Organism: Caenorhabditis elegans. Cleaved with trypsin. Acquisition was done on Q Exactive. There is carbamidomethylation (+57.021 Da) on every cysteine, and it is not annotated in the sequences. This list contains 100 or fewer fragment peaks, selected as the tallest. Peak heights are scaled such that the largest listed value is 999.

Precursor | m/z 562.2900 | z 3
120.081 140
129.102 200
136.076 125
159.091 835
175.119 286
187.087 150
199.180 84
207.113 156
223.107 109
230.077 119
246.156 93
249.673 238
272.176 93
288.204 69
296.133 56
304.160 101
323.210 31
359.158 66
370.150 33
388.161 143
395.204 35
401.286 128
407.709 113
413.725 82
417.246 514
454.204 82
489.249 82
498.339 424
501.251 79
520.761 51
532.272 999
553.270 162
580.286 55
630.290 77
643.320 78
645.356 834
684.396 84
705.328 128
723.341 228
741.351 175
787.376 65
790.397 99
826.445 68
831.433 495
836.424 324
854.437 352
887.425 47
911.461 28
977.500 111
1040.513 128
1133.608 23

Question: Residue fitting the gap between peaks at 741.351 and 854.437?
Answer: Measured gap 113.086 versus residue mass 113.084: a match to leucine or isoleucine (L/I).

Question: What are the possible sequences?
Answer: SAGTHVSTLWLDIER (99%)

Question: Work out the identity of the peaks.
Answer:
ion	m/z
W immonium	159.09
y1	175.12
internal GTH	296.13
y2	304.16
internal GTHV	395.20
y6-NH3²⁺	407.71
y3	417.25
b5	454.20
b10²⁺	520.76
y4	532.27
b6	553.27
y5	645.36
b8-H2O	723.34
b8	741.35
a9	826.45
y6	831.43
b9-H2O	836.42
b9	854.44
b10	1040.51

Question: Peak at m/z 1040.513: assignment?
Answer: m/z 1040.513 represents b10, namely the first 10 residues (SAGTHVSTLW), charge 1+.

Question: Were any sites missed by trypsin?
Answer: The peptide contains none.

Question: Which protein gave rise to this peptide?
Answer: LYSozyme (lys-10, O61518), residues 117 to 131; number of other genes with the same peptide: 1.

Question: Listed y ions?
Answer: y1, y2, y3, y4, y5 and y6.